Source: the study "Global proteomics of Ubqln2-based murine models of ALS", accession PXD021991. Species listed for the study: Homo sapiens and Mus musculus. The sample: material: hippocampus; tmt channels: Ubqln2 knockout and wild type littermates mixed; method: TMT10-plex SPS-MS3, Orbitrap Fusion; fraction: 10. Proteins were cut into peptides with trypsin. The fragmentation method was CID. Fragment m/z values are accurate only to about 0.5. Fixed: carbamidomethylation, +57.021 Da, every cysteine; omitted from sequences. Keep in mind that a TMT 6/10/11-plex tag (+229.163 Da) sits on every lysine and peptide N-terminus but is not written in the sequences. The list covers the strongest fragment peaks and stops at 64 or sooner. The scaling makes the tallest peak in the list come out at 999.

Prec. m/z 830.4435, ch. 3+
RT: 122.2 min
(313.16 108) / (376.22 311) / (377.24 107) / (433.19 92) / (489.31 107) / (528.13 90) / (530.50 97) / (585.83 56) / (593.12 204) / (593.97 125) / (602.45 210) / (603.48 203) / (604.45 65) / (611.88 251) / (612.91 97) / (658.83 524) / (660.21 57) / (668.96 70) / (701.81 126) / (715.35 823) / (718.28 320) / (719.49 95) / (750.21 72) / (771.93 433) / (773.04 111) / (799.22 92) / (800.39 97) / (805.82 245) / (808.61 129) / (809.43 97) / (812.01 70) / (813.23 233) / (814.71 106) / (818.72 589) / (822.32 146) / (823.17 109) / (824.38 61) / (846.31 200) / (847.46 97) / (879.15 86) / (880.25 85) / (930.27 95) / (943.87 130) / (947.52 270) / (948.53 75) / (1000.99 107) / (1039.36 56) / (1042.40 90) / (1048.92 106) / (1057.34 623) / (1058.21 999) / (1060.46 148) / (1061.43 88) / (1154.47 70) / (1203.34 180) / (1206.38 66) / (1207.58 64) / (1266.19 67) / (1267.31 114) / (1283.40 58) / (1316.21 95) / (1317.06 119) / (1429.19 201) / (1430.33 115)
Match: SPSQGDEDSALILTQDNLK
Assignment confidence: 0.99
Modified residues: only the fixed ones
Explained intensity: 45%
Cleavages seen: 10 of 18
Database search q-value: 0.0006
Neutral mass: 2488.309 Da
Order taken from the database: S1-E7, D8-A10
Ions assigned: 376.22 (y1), 377.24 (y1 13C), 489.31 (y2), 602.45 (b10 2+), 658.83 (b11 2+), 715.35 (b12 2+), 718.28 (y4), 771.93 (b13 2+), 822.32 (b14 2+), 846.31 (y5), 847.46 (y5 13C), 930.27 (b7), 943.87 (b16 2+), 947.52 (y6), 948.53 (y6 13C), 1000.99 (b17 2+), 1057.34 (b18 2+), 1060.46 (y7), 1061.43 (y7 13C), 1203.34 (b10)